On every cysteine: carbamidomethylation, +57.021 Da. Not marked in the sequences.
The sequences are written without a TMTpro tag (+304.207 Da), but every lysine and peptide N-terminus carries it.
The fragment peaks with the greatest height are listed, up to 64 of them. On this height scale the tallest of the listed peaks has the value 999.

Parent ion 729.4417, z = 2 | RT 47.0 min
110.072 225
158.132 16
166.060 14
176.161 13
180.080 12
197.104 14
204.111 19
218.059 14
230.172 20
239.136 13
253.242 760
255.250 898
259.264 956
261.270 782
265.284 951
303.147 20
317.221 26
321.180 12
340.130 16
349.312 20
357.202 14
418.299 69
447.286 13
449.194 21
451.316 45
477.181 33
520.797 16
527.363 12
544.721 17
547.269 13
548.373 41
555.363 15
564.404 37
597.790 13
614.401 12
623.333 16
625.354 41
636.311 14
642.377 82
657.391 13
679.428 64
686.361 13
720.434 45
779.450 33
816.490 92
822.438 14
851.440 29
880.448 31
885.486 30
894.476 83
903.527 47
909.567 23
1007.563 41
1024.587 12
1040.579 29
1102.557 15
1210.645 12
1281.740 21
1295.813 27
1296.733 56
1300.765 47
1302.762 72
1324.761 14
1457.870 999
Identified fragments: 1457.870 = parent; 110.072 = imm H; 816.490 = y4; 894.476 = b5; 418.299 = b1; 679.428 = y3; 903.527 = y5; 451.316 = y1; 720.434 = parent-H2O 2+; 1007.563 = b6; 564.404 = y2; 779.450 = b4; 1040.579 = y6; 520.797 = y6 2+; 555.363 = b2; 614.401 = a3; 527.363 = a2
Putative peptide: LHSHDIK
Est. probability: 90%
PTMs: only the fixed ones
Elemental formula: C53[13C]14H110N14[15N]4O17
Theoretical neutral mass: 1456.8647 Da
Precursor mass error: +2.8 ppm
Matched intensity: 26%
Cleavages seen: 6 of 6
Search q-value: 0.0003

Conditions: The material is from Cricetulus griseus. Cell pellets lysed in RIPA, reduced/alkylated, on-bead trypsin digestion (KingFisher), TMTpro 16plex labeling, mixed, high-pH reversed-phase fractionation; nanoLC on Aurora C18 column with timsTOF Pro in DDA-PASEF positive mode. The sample was digested using trypsin. Spectra were acquired on timsTOF Pro.